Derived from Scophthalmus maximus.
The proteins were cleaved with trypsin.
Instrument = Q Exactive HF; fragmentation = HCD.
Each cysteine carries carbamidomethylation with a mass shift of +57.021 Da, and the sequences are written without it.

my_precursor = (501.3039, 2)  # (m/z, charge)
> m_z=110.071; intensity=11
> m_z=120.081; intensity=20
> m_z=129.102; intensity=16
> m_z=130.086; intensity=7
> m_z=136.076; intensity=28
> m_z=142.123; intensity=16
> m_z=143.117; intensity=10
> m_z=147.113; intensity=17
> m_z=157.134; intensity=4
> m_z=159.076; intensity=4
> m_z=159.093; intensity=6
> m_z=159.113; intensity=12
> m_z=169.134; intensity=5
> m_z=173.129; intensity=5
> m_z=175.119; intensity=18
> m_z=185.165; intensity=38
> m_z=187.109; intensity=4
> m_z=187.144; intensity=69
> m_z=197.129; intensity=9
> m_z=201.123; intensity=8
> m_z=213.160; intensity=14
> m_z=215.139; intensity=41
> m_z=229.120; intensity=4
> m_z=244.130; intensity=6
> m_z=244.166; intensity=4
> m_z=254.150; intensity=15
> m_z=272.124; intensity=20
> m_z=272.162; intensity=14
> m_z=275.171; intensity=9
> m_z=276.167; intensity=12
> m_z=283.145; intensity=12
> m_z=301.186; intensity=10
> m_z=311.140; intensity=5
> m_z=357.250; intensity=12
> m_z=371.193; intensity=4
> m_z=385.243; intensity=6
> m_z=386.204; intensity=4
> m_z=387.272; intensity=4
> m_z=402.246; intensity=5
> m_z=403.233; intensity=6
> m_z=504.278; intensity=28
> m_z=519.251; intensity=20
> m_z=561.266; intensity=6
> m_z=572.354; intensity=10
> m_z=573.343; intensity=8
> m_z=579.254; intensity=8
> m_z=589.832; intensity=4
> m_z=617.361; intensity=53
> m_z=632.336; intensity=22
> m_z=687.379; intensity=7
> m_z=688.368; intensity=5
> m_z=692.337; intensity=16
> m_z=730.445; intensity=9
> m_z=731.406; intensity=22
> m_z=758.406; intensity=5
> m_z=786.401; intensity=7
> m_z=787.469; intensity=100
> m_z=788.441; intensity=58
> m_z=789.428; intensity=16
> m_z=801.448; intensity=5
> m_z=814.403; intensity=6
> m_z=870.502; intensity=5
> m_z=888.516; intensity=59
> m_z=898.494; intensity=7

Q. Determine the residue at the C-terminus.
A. It is lysine (K).

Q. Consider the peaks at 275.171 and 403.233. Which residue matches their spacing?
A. The gap amounts to 128.062; the matching residue is glutamine (Q) at residue mass 128.059.

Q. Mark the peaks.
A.
147.113,y1
275.171,y3
403.233,y4
504.278,y5
617.361,y6
730.445,y7
787.469,y8
888.516,y9
215.139,b2
272.162,b3
385.243,b4
129.102,y1-18
130.086,y1-17
201.123,y2-17
386.204,y4-17
244.130,y5-17^2
870.502,y9-18
197.129,b2-18
254.150,b3-18
187.144,a2
244.166,a3
357.250,a4
159.076,int(TG)

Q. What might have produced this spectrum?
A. ITGIITQGAK
Confidence: 0.98

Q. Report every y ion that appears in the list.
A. y1, y3, y4, y5, y6, y7, y8 and y9.

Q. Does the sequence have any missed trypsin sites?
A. Zero missed sites.

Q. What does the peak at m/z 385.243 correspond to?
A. The signal at m/z 385.243 corresponds to b4, namely the first 4 residues (ITGI), charge 1+.

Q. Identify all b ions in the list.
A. b2, b3 and b4.